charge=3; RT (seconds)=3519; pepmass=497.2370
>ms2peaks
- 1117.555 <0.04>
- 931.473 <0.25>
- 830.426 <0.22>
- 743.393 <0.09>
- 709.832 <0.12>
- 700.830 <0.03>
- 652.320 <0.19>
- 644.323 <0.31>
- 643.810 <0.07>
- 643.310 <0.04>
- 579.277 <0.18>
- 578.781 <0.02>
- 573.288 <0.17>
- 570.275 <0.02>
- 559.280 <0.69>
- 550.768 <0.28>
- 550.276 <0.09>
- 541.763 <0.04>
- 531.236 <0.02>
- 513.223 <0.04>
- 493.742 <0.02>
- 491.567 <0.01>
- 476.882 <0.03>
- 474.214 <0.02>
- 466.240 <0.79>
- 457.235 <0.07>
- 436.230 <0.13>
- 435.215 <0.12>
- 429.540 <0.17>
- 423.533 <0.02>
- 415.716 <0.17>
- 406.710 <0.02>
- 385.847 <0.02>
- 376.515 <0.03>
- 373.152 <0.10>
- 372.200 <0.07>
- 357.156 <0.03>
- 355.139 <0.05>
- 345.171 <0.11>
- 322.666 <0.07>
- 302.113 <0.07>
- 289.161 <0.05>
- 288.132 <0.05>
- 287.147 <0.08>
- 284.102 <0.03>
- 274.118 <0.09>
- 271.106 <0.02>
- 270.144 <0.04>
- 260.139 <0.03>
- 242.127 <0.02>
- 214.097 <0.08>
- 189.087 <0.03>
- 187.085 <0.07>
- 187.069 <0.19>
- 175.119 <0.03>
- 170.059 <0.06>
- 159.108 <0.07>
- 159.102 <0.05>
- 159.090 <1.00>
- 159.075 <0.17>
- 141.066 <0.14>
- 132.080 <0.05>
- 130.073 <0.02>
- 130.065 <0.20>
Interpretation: ADWWTSVAHFNR
Probability correct: 99%
Modifications: none; Formula: C69H92N20O18; Matched intensity: 79%; Bonds covered: 11 of 11; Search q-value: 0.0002; Measured neutral mass: 1488.689 Da
Interpreted peaks:
* 159.08 = a2
* 159.09 = Imm-W
* 175.12 = y1
* 187.07 = b2
* 189.09 = int. TS
* 260.14 = int. WT-28
* 274.12 = int. DW-28
* 287.15 = y4^2
* 288.13 = int. WT
* 289.16 = y2
* 302.11 = int. DW
* 322.67 = y5^2
* 355.14 = b3-18
* 372.20 = y6^2
* 373.15 = b3
* 406.71 = y7-18^2
* 415.72 = y7^2
* 435.22 = y10^3
* 436.23 = y3
* 457.24 = y8-18^2
* 466.24 = y8^2
* 474.21 = int. WWT
* 550.28 = y9-18^2
* 550.77 = y9-17^2
* 559.28 = y9^2
* 573.29 = y4
* 643.31 = y10-18^2
* 643.81 = y10-17^2
* 644.32 = y5
* 652.32 = y10^2
* 700.83 = y11-18^2
* 709.83 = y11^2
* 743.39 = y6
* 830.43 = y7
* 931.47 = y8
* 1117.56 = y9

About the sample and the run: Organism(s): Schizosaccharomyces pombe. Sample conditions: strain: h- cwf28-TAP::KanMX4; genotype: Cwf28 C-terminally TAP-tagged; material: tandem affinity purification eluate from cells; treatment: bait: Cwf28-TAP; medium: YE + 5S, 32 °C; extract: tandem affinity purification, tryptic digest. Proteolysis: trypsin. Instrument: LTQ Orbitrap Elite; fragmentation: HCD.